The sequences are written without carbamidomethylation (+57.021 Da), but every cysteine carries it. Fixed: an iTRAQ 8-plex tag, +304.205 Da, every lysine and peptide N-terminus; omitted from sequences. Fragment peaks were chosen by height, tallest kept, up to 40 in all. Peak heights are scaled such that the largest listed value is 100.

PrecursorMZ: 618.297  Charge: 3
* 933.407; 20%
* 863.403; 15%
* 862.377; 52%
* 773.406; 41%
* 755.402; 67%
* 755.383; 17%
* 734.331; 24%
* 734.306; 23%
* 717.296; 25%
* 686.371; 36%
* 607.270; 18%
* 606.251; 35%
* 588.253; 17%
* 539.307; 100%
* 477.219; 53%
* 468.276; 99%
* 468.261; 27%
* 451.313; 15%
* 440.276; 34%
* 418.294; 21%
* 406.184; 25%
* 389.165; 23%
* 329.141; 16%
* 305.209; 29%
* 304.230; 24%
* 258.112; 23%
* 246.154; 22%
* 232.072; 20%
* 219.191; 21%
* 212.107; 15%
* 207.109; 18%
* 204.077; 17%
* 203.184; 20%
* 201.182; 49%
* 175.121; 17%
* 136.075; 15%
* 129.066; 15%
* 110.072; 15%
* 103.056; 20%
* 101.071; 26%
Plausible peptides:
1) YAFSFAGAQEACAR (prob. 0.99)
Modified residues: only the fixed ones | Formula: C75[13C]7H121N22[15N]O24S | Intensity explained: 69% | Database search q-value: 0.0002 | From protein: Brevican core protein (Bcan, P55068) | Taxon: Rattus norvegicus | Observed mass: 1851.869 Da | Order not shown by the fragments: G7-A8
Fragment ions: b(2) (539.307), b(1) (468.276), b(4)-18 (755.402), y(4) (477.219), y(8) (862.377), b(4) (773.406), b(3) (686.371), y(5) (606.251), a(1) (440.276), intact tag (305.209), Imm-Q (101.071), y(3) (406.184), y(6)-17 (717.296), y(6) (734.331), y(2) (246.154), internal-AC (232.072), y(9) (933.407), internal-AC-28 (204.077), y(5)-18 (588.253), y(1) (175.121), internal-AQE (329.141), internal-AG (129.066), Imm-Y (136.075)

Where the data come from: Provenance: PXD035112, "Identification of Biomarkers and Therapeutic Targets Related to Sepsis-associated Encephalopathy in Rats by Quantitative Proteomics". Biological source: Rattus norvegicus. Protease for the digest: trypsin. MS/MS acquired on TripleTOF 5600.